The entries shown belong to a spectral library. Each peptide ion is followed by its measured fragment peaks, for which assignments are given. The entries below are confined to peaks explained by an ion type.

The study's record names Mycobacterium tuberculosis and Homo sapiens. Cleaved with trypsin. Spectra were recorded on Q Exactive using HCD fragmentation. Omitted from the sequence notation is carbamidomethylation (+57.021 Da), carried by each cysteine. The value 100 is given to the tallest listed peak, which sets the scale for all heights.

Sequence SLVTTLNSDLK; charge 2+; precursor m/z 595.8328
129.102 50 y1-H2O
130.086 15 y1-NH3
147.112 20 y1
173.128 100 a2
201.123 55 b2
260.197 14 y2
430.191 6 int LNSD
462.255 6 y4
576.298 12 y5
689.381 7 y6
790.422 9 y7
891.474 16 y8
Confidence: 99%